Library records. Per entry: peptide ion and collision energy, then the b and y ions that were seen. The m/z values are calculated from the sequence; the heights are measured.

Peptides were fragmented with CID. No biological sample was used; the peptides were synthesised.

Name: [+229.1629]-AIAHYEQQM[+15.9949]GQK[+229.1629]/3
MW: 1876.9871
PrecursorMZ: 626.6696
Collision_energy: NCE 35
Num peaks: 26
311.697 18 b4^2
354.699 3 y4^2
376.276 42 y1
393.229 15 b5^2
414.291 9 b2
418.729 3 y5^2
457.750 30 b6^2
482.758 9 y6^2
485.328 36 b3
504.334 12 y2
521.780 67 b7^2
547.279 6 y7^2
561.356 85 y3
585.809 100 b8^2
622.387 3 b4
659.327 52 b9^2
687.837 21 b10^2
697.340 6 y9^2
708.391 36 y4
751.867 27 b11^2
785.451 18 b5
836.450 15 y5
914.493 27 b6
964.508 9 y6
1042.552 12 b7
1093.551 3 y7

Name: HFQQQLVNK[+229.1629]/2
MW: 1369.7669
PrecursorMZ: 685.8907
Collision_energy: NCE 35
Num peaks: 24
271.130 3 b4^2
285.135 66 b2
335.159 7 b5^2
351.739 3 y4^2
376.276 34 y1
413.193 9 b3
415.768 5 y5^2
441.235 3 b7^2
479.798 5 y6^2
490.319 100 y2
498.257 7 b8^2
541.252 29 b4
543.827 7 y7^2
589.387 84 y3
617.361 28 y8^2
669.310 45 b5
702.471 60 y4
782.394 36 b6
830.530 53 y5
881.463 45 b7
958.588 47 y6
995.506 14 b8
1086.647 98 y7
1233.715 9 y8

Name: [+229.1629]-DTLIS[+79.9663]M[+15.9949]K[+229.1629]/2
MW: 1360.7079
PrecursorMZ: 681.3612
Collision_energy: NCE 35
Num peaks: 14
345.197 8 b1
376.276 45 y1
402.200 2 y4^2
446.245 7 b2
458.742 3 y5^2
523.311 46 y2
559.329 8 b3
672.413 100 b4
690.310 3 y3
803.394 2 y4
839.411 8 b5
916.478 3 y5
986.447 20 b6
1017.525 7 y6

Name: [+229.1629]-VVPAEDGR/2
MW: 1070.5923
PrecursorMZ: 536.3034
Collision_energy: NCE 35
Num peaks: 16
175.119 3 y1
232.140 74 y2
238.609 1 y4^2
329.239 17 b1
347.167 14 y3
372.188 2 y7^2
428.307 35 b2
476.210 2 y4
525.360 4 b3
547.247 2 y5
596.397 5 b4
644.300 19 y6
725.440 18 b5
743.368 16 y7
840.466 100 b6
897.488 6 b7

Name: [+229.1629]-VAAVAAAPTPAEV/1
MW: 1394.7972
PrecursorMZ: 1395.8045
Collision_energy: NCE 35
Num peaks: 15
400.276 4 b2
415.219 1 y4
471.313 18 b3
570.381 24 b4
613.319 6 y6
641.418 36 b5
684.356 5 y7
712.456 59 b6
755.393 4 y8
783.493 100 b7
826.430 1 y9
880.545 2 b8
981.593 21 b9
1149.683 4 b11
1278.725 14 b12

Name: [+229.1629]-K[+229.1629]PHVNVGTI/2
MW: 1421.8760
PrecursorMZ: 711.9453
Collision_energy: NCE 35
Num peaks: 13
460.808 28 b4^2
517.829 100 b5^2
567.363 53 b6^2
587.428 65 b1
595.874 58 b7^2
602.351 2 y6
646.398 24 b8^2
684.481 2 b2
739.410 1 y7
821.540 11 b3
836.462 34 y8
920.608 11 b4
1034.651 2 b5

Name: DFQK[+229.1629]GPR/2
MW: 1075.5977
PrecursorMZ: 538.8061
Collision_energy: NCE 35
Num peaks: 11
175.119 1 y1
272.172 1 y2
329.193 2 y3
343.729 2 y4^2
374.713 1 b4^2
407.758 1 y5^2
451.750 1 b6^2
481.293 100 y6^2
748.419 4 b4
805.441 3 b5
902.493 2 b6

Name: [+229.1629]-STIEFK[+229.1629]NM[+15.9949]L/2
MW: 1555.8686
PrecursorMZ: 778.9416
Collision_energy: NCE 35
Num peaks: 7
531.334 33 b3
582.855 67 b6^2
639.877 100 b7^2
660.377 100 b4
713.394 100 b8^2
750.438 67 y4
897.507 67 y5